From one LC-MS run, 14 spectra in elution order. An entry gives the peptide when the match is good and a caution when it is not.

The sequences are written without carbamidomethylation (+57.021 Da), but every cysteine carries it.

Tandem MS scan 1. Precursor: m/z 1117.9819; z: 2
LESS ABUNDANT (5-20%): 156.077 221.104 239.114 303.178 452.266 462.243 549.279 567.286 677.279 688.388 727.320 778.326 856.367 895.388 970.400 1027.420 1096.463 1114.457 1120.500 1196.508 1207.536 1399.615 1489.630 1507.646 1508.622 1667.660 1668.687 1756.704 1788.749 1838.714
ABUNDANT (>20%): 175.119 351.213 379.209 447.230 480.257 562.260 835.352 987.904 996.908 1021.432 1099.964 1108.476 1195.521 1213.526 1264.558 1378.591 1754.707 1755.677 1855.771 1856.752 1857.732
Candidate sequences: {"AGLHTSCENGSVWGTDDGSGAR via the M+1 peak": 0.99}
Explained peaks: 175.119 [y1]; 303.178 [y3]; 447.230 [y5]; 562.260 [y6]; 677.279 [y7]; 778.326 [y8]; 835.352 [y9]; 1021.432 [y10]; 1120.500 [y11]; 1207.536 [y12]; 1264.558 [y13]; 1378.591 [y14]; 1507.646 [y15]; 1667.660 [y16]; 1754.707 [y17]; 1855.771 [y18]; 996.908 [y19²⁺]; 379.209 [b4]; 480.257 [b5]; 567.286 [b6]; 727.320 [b7]; 856.367 [b8]; 970.400 [b9]; 1027.420 [b10]; 1114.457 [b11]; 1213.526 [b12]; 1399.615 [b13]; 1489.630 [y15-H2O]; 1838.714 [y18-NH3]; 987.904 [y19-H2O²⁺]; 462.243 [b5-H2O]; 549.279 [b6-H2O]; 1096.463 [b11-H2O]; 1195.521 [b12-H2O]; 1196.508 [b12-NH3]; 351.213 [a4]; 1108.476 [parent-H2O²⁺]; 221.104 [internal HT-H2O]; 239.114 [internal HT]

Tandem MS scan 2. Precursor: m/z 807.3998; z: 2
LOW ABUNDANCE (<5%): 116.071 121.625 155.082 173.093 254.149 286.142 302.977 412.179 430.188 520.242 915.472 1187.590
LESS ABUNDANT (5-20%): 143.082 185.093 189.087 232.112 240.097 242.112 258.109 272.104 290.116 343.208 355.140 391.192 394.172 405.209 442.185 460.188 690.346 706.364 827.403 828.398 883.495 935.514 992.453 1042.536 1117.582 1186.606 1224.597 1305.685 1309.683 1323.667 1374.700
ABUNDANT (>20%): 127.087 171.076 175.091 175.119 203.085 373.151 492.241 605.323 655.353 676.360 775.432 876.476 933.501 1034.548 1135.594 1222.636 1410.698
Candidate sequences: {"AMSTSTTGTVALTTDR via the M+1 peak": 0.99}
Explained peaks: 175.119 [y1]; 391.192 [y3]; 492.241 [y4]; 605.323 [y5]; 676.360 [y6]; 775.432 [y7]; 876.476 [y8]; 933.501 [y9]; 1034.548 [y10]; 1135.594 [y11]; 1222.636 [y12]; 1410.698 [y14]; 203.085 [b2]; 290.116 [b3]; 1117.582 [y11-H2O]; 272.104 [b3-H2O]; 373.151 [b4-H2O]; 460.188 [b5-H2O]; 175.091 [a2]; 171.076 [internal ST-H2O]; 189.087 [internal ST]

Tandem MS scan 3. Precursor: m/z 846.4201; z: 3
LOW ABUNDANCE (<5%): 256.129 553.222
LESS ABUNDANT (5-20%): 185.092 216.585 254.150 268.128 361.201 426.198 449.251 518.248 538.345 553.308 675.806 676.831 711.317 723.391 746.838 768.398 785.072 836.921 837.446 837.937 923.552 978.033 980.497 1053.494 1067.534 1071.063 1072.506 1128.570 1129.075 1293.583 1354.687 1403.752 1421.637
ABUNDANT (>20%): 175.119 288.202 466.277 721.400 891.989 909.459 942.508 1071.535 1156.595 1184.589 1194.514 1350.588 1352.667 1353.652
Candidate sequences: {"SAGPGVRDETTIPSTSAGMPASPPPR via the M+1 peak": 0.90}
Explained peaks: 175.119 [y1]; 466.277 [y4]; 553.308 [y5]; 721.400 [y7]; 361.201 [y7²⁺]; 909.459 [y9]; 980.497 [y10]; 1067.534 [y11]; 1352.667 [y14]; 676.831 [y14²⁺]; 1184.589 [b12]; 449.251 [y4-NH3]; 1053.494 [b11-H2O]; 1156.595 [a12]; 185.092 [internal PS]; 254.150 [internal PGV]; 256.129 [internal PAS]

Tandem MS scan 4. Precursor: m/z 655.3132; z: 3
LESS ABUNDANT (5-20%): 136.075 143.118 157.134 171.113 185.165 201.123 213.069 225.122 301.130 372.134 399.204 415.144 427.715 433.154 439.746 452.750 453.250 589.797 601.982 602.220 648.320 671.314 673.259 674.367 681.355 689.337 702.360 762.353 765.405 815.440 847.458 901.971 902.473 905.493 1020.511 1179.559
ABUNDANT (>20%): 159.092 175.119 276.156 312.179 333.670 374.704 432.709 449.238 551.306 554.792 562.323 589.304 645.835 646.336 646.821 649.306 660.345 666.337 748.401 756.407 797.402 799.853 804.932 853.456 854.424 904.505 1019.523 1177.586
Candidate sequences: {"CPNTEALSADGVWLHHR via the M+1 peak": 0.99}
Explained peaks: 175.119 [y1]; 312.179 [y2]; 449.238 [y3]; 225.122 [y3²⁺]; 562.323 [y4]; 748.401 [y5]; 374.704 [y5²⁺]; 847.458 [y6]; 904.505 [y7]; 452.750 [y7²⁺]; 1019.523 [y8]; 1177.586 [y10]; 589.304 [y10²⁺]; 645.835 [y11²⁺]; 681.355 [y12²⁺]; 372.134 [b3]; 602.220 [b5]; 673.259 [b6]; 649.306 [parent-NH3³⁺]; 201.123 [internal LS]; 159.092 [W immonium]; 453.250 [y7²⁺ M+1]; 646.336 [y11²⁺ M+1]

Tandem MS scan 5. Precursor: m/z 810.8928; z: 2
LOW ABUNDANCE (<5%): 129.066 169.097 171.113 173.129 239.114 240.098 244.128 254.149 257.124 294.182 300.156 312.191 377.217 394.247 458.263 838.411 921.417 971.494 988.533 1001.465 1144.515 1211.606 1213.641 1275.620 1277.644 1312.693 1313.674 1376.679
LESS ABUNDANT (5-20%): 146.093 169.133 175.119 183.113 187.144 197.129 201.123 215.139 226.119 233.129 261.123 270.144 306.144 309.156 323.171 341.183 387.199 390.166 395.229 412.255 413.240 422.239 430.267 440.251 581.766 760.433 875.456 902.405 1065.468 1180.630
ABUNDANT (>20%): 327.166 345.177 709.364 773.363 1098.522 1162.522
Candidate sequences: {"GSVTLPYEPAAM[Oxidation]PDR via the M+1 peak": 0.99}
Explained peaks: 175.119 [y1]; 387.199 [y3]; 773.363 [y7]; 902.405 [y8]; 1065.468 [y9]; 1162.522 [y10]; 581.766 [y10²⁺]; 244.128 [b3]; 345.177 [b4]; 458.263 [b5]; 709.364 [y7-CH4SO]; 838.411 [y8-CH4SO]; 1001.465 [y9-CH4SO]; 1098.522 [y10-CH4SO]; 1144.515 [y10-H2O]; 1211.606 [y11-CH4SO]; 226.119 [b3-H2O]; 327.166 [b4-H2O]; 440.251 [b5-H2O]; 430.267 [a5]; 169.097 [internal PA]; 173.129 [internal VT-CO]; 183.113 [internal VT-H2O]; 187.144 [internal TL-CO]; 197.129 [internal TL-H2O]; 201.123 [internal VT]; 215.139 [internal TL]; 233.129 [internal PY-CO]; 261.123 [internal PY]; 294.182 [internal TLP-H2O]; 312.191 [internal TLP]; 390.166 [internal PYE]

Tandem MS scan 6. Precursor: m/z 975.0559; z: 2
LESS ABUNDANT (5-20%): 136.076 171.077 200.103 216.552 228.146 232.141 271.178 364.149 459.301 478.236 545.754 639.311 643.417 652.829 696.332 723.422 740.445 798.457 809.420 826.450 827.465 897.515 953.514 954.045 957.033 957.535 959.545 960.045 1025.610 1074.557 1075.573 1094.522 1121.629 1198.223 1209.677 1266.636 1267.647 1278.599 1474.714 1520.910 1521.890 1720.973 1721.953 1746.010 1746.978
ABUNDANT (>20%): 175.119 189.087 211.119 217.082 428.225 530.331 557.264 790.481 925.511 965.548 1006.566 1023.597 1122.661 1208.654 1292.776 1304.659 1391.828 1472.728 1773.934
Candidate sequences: {"ARAEEVGIVPVSPGAGAVLR via the M+1 peak": 0.90}
Explained peaks: 175.119 [y1]; 740.445 [y8]; 827.465 [y9]; 1023.597 [y11]; 1122.661 [y12]; 1292.776 [y14]; 1391.828 [y15]; 1720.973 [y18]; 228.146 [b2]; 428.225 [b4]; 557.264 [b5]; 826.450 [b8]; 925.511 [b9]; 1121.629 [b11]; 1208.654 [b12]; 271.178 [y2-NH3]; 723.422 [y8-NH3]; 1006.566 [y11-NH3]; 211.119 [b2-NH3]; 639.311 [b6-NH3]; 696.332 [b7-NH3]; 809.420 [b8-NH3]; 897.515 [a9]; 965.548 [parent-H2O²⁺]; 200.103 [internal AGA]

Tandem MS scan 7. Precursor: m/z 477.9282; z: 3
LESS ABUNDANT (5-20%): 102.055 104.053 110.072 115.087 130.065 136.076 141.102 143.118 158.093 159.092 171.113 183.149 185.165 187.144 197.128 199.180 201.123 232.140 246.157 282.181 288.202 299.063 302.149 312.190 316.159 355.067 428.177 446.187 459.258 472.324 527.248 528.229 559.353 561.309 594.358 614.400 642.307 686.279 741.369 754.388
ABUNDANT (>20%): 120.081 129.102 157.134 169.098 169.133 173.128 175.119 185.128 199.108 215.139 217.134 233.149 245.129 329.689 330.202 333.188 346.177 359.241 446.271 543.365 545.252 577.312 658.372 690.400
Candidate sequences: {"QTSEVPVIMLTGR via the M+1 peak": 0.99}
Explained peaks: 175.119 [y1]; 232.140 [y2]; 333.188 [y3]; 446.271 [y4]; 577.312 [y5]; 690.400 [y6]; 446.187 [b4]; 545.252 [b5]; 642.307 [b6]; 741.369 [b7]; 158.093 [y1-NH3]; 316.159 [y3-NH3]; 428.177 [b4-H2O]; 527.248 [b5-H2O]; 528.229 [b5-NH3]; 346.177 [internal MLT]; 102.055 [E immonium]; 104.053 [M immonium]

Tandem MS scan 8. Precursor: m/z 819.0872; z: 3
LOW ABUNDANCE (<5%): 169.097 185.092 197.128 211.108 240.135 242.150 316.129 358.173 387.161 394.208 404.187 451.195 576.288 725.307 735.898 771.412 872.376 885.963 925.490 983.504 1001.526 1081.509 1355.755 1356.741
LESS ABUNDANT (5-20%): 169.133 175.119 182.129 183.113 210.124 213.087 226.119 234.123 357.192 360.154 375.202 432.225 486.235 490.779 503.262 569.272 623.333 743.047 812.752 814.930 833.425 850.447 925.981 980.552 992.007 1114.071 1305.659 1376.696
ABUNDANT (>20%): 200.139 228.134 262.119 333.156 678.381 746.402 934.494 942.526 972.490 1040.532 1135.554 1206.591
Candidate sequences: {"QVFPDPAASADGPLRVPAAGFSAGR via the M+1 peak": 0.99}
Explained peaks: 175.119 [y1]; 833.425 [y9]; 1355.755 [y14]; 678.381 [y14²⁺]; 735.898 [y15²⁺]; 771.412 [y16²⁺]; 814.930 [y17²⁺]; 850.447 [y18²⁺]; 885.963 [y19²⁺]; 934.494 [y20²⁺]; 992.007 [y21²⁺]; 1040.532 [y22²⁺]; 1114.071 [y23²⁺]; 743.047 [y23³⁺]; 228.134 [b2]; 375.202 [b3]; 576.288 [y6-H2O]; 925.490 [y20-H2O²⁺]; 925.981 [y20-NH3²⁺]; 210.124 [b2-H2O]; 211.108 [b2-NH3]; 357.192 [b3-H2O]; 358.173 [b3-NH3]; 569.272 [b5-H2O]; 200.139 [a2]; 812.752 [parent-H2O³⁺]; 169.097 [internal PA]; 169.133 [internal VP-CO]; 185.092 [internal PD-CO]; 197.128 [internal VP]; 213.087 [internal PD]; 240.135 [internal PAA]; 360.154 [internal FPD]

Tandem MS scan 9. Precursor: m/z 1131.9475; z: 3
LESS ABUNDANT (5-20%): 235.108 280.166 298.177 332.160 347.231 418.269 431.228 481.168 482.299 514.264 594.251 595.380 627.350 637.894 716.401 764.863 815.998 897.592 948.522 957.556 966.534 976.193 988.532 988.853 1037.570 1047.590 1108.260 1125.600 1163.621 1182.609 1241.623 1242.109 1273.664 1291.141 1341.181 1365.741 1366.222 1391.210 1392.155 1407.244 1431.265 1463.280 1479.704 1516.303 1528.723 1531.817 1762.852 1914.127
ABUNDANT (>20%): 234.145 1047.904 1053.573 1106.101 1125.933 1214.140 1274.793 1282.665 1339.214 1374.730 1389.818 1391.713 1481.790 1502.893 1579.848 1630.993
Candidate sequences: {"AYPVTIALHTDHCPADKLDTYIRPLIAISK via the M+1 peak": 0.99}
Explained peaks: 234.145 [y2]; 347.231 [y3]; 418.269 [y4]; 897.592 [y8]; 1274.793 [y11]; 637.894 [y11²⁺]; 1389.818 [y12]; 1502.893 [y13]; 1630.993 [y14]; 815.998 [y14²⁺]; 1914.127 [y17]; 957.556 [y17²⁺]; 1037.570 [y18²⁺]; 1106.101 [y19²⁺]; 1163.621 [y20²⁺]; 1214.140 [y21²⁺]; 1282.665 [y22²⁺]; 1339.214 [y23²⁺]; 1374.730 [y24²⁺]; 1431.265 [y25²⁺]; 1481.790 [y26²⁺]; 1579.848 [y28²⁺]; 1053.573 [y28³⁺]; 235.108 [b2]; 332.160 [b3]; 431.228 [b4]; 716.401 [b7]; 966.534 [b9]; 1182.609 [b11]; 1479.704 [b13]; 1273.664 [y22-H2O²⁺]; 1365.741 [y24-H2O²⁺]; 1366.222 [y24-NH3²⁺]; 514.264 [b5-H2O]; 627.350 [b6-H2O]; 948.522 [b9-H2O]; 1125.600 [parent-H2O³⁺]; 1125.933 [parent-NH3³⁺]; 280.166 [internal PVT-H2O]; 298.177 [internal PVT]; 482.299 [internal PVTIA]; 595.380 [internal PVTIAL]

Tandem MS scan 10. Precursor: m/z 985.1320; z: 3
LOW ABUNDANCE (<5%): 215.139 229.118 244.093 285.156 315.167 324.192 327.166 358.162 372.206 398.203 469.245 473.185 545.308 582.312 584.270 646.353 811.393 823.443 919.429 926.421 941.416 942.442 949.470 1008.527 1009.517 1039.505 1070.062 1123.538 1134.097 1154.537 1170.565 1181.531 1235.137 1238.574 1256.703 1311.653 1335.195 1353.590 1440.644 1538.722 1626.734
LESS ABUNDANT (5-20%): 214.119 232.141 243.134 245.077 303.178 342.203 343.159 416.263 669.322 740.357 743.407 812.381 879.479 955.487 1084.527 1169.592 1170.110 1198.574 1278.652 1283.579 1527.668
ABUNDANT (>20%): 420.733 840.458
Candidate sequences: {"AAAEPTQAADLDELDELNEDPPTELAGR via the M+2 peak": 0.99}
Explained peaks: 232.141 [y2]; 303.178 [y3]; 416.263 [y4]; 545.308 [y5]; 646.353 [y6]; 743.407 [y7]; 372.206 [y7²⁺]; 840.458 [y8]; 420.733 [y8²⁺]; 955.487 [y9]; 1084.527 [y10]; 1198.574 [y11]; 1311.653 [y12]; 214.119 [b3]; 343.159 [b4]; 669.322 [b7]; 740.357 [b8]; 811.393 [b9]; 926.421 [b10]; 1039.505 [b11]; 1154.537 [b12]; 1283.579 [b13]; 315.167 [y6-NH3²⁺]; 469.245 [y9-H2O²⁺]; 1181.531 [y11-NH3]; 215.139 [internal EL-CO]; 229.118 [internal DL]; 243.134 [internal EL]; 244.093 [internal NE]; 245.077 [internal DE]; 327.166 [internal PTQ]; 358.162 [internal LDE]; 398.203 [internal PTQA]; 473.185 [internal DLDE]; 584.270 [internal PTQAAD]

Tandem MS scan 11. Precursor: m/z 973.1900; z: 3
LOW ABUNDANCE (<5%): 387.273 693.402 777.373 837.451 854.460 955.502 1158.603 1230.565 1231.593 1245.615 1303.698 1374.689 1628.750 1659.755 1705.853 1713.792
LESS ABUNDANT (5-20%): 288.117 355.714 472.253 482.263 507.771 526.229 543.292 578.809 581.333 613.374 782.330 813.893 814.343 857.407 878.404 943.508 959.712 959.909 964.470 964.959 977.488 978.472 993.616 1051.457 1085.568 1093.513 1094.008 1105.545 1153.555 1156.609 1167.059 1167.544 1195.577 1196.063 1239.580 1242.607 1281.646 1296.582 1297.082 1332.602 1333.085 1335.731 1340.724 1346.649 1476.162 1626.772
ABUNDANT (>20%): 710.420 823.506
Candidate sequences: {"ALAFTGHGVTGSLGAAGLGQSNAIAIVFTKS via the M+1 peak": 0.60, "none of these": 0.40}
Explained peaks: 482.263 [y4]; 581.333 [y5]; 1335.731 [y13]; 854.460 [b9]; 955.502 [b10]; 543.292 [b6-H2O]

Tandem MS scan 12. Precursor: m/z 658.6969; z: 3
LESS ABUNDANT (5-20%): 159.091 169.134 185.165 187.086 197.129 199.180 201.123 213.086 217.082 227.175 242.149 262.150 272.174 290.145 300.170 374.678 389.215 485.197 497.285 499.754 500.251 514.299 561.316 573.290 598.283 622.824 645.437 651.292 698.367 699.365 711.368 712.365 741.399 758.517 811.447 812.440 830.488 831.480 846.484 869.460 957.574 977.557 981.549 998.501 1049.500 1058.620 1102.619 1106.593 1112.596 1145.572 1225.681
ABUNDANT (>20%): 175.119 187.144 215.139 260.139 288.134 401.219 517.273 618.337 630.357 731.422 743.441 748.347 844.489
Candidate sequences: {"TWILSEGQTITILQVDR via the M+1 peak": 0.99}
Explained peaks: 175.119 [y1]; 290.145 [y2]; 389.215 [y3]; 517.273 [y4]; 630.357 [y5]; 743.441 [y6]; 844.489 [y7]; 957.574 [y8]; 1058.620 [y9]; 288.134 [b2]; 401.219 [b3]; 514.299 [b4]; 500.251 [y4-NH3]; 1225.681 [y11-H2O]; 712.365 [b6-H2O]; 998.501 [b9-H2O]; 260.139 [a2]; 187.144 [internal TI-CO]; 197.129 [internal TI-H2O]; 199.180 [internal IL-CO]; 201.123 [internal LS]; 215.139 [internal TI]; 217.082 [internal SE]; 227.175 [internal IL]; 242.149 [internal LQ]; 272.174 [internal WI-CO]; 300.170 [internal WI]; 159.091 [W immonium]

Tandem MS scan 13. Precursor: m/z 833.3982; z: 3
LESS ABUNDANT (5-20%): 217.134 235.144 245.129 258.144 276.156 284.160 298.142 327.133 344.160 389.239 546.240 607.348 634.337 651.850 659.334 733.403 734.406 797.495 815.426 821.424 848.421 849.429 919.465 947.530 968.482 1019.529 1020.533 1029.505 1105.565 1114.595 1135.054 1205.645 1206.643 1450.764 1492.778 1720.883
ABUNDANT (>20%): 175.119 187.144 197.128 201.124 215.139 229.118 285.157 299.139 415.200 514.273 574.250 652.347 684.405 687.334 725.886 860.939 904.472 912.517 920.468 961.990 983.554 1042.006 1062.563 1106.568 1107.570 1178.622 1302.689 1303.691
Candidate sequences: {"VEWCDGSEAEFDRLTSLLIEK via the M+1 peak": 0.90}
Explained peaks: 276.156 [y2]; 389.239 [y3]; 904.472 [y16²⁺]; 961.990 [y17²⁺]; 1042.006 [y18²⁺]; 1135.054 [y19²⁺]; 229.118 [b2]; 415.200 [b3]; 258.144 [y2-H2O]; 201.124 [a2]

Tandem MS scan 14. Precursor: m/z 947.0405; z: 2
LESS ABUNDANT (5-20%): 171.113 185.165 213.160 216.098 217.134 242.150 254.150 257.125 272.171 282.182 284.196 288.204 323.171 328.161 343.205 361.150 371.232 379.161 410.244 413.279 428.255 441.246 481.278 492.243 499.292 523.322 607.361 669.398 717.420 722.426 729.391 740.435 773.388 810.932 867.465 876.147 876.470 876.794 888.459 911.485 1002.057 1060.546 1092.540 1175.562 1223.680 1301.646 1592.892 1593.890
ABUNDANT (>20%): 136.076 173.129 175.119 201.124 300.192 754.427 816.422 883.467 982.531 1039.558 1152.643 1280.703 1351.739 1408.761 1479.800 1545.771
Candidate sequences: {"SIVIAGAGAIGVEFGYVLR via the M+1 peak": 0.99}
Explained peaks: 175.119 [y1]; 288.204 [y2]; 607.361 [y5]; 754.427 [y6]; 883.467 [y7]; 982.531 [y8]; 1039.558 [y9]; 1152.643 [y10]; 1223.680 [y11]; 1280.703 [y12]; 1351.739 [y13]; 1408.761 [y14]; 1479.800 [y15]; 1592.892 [y16]; 201.124 [b2]; 300.192 [b3]; 413.279 [b4]; 669.398 [b8]; 740.435 [b9]; 282.182 [b3-H2O]; 523.322 [b6-H2O]; 722.426 [b9-H2O]; 173.129 [a2]; 171.113 [internal IG]; 185.165 [internal IV-CO]; 213.160 [internal IV]; 242.150 [internal IAG]; 257.125 [internal AGAG]; 284.196 [internal VIA]; 136.076 [Y immonium]; 1593.890 [y16 M+1]

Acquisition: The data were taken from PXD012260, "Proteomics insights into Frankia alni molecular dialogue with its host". Sample species: Frankia alni ACN14a. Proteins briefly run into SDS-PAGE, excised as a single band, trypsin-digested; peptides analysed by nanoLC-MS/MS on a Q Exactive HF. Conditions of this sample: strain: ACN14a. The proteins had been digested by trypsin.